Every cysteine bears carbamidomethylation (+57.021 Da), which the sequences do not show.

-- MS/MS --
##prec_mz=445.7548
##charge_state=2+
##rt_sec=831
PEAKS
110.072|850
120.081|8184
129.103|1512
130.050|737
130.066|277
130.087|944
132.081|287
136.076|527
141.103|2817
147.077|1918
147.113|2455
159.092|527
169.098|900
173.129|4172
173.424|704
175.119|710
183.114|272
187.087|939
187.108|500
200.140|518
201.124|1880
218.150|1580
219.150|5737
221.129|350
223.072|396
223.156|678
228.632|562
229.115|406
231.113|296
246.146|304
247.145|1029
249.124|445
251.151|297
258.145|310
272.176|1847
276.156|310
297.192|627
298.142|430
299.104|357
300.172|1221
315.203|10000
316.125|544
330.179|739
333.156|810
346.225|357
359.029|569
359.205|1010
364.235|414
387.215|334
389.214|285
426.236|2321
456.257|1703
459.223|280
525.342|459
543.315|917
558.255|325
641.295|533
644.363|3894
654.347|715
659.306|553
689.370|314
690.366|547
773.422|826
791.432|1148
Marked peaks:
147.113  y1
218.150  y2
315.203  y3
543.315  y5
644.363  y6
791.432  y7
247.145  b2
129.103  y1-H2O
130.087  y1-NH3
200.140  y2-H2O
201.124  y2-NH3
297.192  y3-H2O
426.236  y4-H2O
773.422  y7-H2O
387.215  y7-H2O²⁺
330.179  b3-H2O
219.150  a2
141.103  int PA-CO
169.098  int PA
221.129  int FT-CO
231.113  int FT-H2O
249.124  int FT
298.142  int EPA
120.081  immonium F
Candidate sequences:
- VFTVEPAK 0.99
Theoretical neutral mass: 889.4909 Da
Share of listed intensity explained: 64%
Cleavages seen: 6 of 7
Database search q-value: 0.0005

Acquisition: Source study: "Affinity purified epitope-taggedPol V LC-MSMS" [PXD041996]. Organism of origin: Arabidopsis thaliana. The sample: strain: T87 cell line; material: cultured cells; genotype: stably expressing 3xFLAG-10xHis-NRPE1 and GFP; extract: anti-FLAG affinity purified Pol V complex; medium: JPL3 medium. The protease here was trypsin. Acquisition details: instrument Q Exactive, fragmentation HCD.